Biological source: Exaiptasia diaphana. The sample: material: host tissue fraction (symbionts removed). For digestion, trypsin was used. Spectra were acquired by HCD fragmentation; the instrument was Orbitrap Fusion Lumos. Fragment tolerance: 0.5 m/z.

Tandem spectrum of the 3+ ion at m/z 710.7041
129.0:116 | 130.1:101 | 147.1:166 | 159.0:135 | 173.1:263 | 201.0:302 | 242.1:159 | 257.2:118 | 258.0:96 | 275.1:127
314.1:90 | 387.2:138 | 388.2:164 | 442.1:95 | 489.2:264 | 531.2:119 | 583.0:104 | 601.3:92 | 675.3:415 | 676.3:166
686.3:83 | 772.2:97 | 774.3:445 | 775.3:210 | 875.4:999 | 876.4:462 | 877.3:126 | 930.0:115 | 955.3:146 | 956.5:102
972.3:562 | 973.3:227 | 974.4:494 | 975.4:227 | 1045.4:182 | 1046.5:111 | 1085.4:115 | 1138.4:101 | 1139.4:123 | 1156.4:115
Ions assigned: 147.1 [y1 +K], 275.1 [y2 +Q], 388.2 [y3 +L], 489.2 [y4 +T], 675.3 [y5 +E(+57.02)], 774.3 [y6 +V], 875.4 [y7 +T], 974.4 [y8 +V], 1045.4 [y9 +A], 201.0 [b2 +SL], 314.1 [b3 +L], 442.1 [b4 +Q], 972.3 [b9], 1085.4 [b10 +L], 1156.4 [b11 +A], 129.0 [y1-18], 257.2 [y2-18], 955.3 [b9-17], 1138.4 [b11-18], 173.1 [a2], 686.3 [y12-17^2 or y12-18^2], 676.3 [y5 iso1], 775.3 [y6 iso1], 876.4 [y7 iso1], 973.3 [b9 iso1], 975.4 [y8 iso1], 1046.5 [y9 iso1]
Hits:
#1 SLLQNEGDDLAVTVE(+57.02)TLQK (0.90)
Share of listed intensity explained: 82%
Order taken from the database: S1-L2, N5-D9